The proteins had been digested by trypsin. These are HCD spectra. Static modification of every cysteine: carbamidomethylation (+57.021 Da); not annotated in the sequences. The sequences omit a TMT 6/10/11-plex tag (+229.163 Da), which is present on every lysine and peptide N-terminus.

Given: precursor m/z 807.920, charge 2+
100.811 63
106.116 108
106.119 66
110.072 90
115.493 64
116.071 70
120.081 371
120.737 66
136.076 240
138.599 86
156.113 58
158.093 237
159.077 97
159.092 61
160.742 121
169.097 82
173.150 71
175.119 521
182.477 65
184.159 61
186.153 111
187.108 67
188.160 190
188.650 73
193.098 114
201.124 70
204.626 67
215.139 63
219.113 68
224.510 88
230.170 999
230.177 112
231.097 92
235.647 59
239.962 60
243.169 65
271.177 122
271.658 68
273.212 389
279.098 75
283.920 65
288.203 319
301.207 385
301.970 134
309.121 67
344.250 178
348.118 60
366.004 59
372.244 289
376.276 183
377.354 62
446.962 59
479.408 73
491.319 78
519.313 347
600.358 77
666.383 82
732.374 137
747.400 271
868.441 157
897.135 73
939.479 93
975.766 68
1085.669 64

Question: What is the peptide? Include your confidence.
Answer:
* AAFFSDASATELR	0.99

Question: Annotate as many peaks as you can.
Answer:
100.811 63 none
106.116 108 none
106.119 66 none
110.072 90 none
115.493 64 none
116.071 70 none
120.081 371 Imm-F
120.737 66 none
136.076 240 none
138.599 86 none
156.113 58 none
158.093 237 y1-NH3
159.077 97 int AS
159.092 61 none
160.742 121 none
169.097 82 none
173.150 71 none
175.119 521 y1
182.477 65 none
184.159 61 none
186.153 111 none
187.108 67 none
188.160 190 none
188.650 73 none
193.098 114 none
201.124 70 none
204.626 67 none
215.139 63 none
219.113 68 int AF
224.510 88 none
230.170 999 tag ion
230.177 112 none
231.097 92 int TE
235.647 59 none
239.962 60 none
243.169 65 none
271.177 122 y2-NH3
271.658 68 none
273.212 389 a1
279.098 75 none
283.920 65 none
288.203 319 y2
301.207 385 b1
301.970 134 none
309.121 67 none
344.250 178 a2
348.118 60 none
366.004 59 none
372.244 289 b2
376.276 183 none
377.354 62 none
446.962 59 none
479.408 73 none
491.319 78 a3
519.313 347 b3
600.358 77 none
666.383 82 b4
732.374 137 none
747.400 271 y7
868.441 157 b6
897.135 73 none
939.479 93 b7
975.766 68 none
1085.669 64 none

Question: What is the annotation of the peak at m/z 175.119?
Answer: It is y1 at m/z 175.119: the last residue (R), charge 1+.

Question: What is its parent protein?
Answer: C-terminal-binding protein (CtBP, O46036), residues 316 to 328 (shared; other genes: 1).

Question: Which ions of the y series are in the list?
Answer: y1, y2 and y7.